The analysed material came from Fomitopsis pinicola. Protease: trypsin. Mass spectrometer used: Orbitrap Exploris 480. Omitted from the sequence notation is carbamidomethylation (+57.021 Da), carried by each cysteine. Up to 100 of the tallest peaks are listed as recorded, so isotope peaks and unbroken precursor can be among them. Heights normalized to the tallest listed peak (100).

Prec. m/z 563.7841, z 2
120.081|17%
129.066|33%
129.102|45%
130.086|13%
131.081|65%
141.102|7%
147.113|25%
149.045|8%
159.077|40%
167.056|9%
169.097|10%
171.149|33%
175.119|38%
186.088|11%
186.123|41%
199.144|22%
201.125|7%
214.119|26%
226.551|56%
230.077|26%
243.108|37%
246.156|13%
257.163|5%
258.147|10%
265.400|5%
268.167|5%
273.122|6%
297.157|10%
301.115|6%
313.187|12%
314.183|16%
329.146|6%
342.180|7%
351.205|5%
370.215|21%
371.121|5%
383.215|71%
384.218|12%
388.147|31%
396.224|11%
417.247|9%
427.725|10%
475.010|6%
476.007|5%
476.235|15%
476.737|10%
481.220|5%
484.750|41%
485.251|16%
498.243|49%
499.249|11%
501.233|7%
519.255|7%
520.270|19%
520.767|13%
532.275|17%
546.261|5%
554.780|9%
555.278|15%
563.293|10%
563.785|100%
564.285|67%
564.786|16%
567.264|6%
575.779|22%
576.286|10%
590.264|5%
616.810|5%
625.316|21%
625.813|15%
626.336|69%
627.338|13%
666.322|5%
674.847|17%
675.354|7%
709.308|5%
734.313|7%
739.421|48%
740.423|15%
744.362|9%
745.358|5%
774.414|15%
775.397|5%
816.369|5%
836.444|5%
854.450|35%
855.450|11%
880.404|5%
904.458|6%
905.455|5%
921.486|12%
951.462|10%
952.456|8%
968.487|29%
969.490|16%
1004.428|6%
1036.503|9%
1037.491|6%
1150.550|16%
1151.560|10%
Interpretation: SANDLKDHAR
Estimated probability: 0.99
PTMs: none
Theoretical neutral mass: 1125.5527 Da
Error: +0.9 ppm
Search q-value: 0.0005
Source protein: Thioredoxin domain-containing protein (FOMPIDRAFT_1025585, S8DRG3)
Position in protein: 72-81
Measured neutral mass: 1125.554 Da
Specificity: one end was not made by the enzyme
Identified fragments:
a2	131.081
b2	159.077
y1	175.119
int(AN)	186.088
int(ND)	230.077
y2	246.156
b3	273.122
int(AND)	301.115
y6²⁺	370.215
b4-NH3	371.121
y3	383.215
y3 13C	384.218
b4	388.147
y7²⁺	427.725
y8-NH3²⁺	476.235
y8-NH3²⁺ 13C	476.737
y4-NH3	481.220
y8²⁺	484.750
y8²⁺ 13C	485.251
y4	498.243
y4 13C	499.249
b5	501.233
y9²⁺	520.270
y9²⁺ 13C	520.767
parent-H2O²⁺	554.780
parent²⁺	563.785
parent²⁺ 13C	564.285
parent²⁺ 13C2	564.786
y5	626.336
y5 13C	627.338
y6	739.421
y6 13C	740.423
y7-H2O	836.444
y7	854.450
y7 13C	855.450
y8-NH3	951.462
y8	968.487
y8 13C	969.490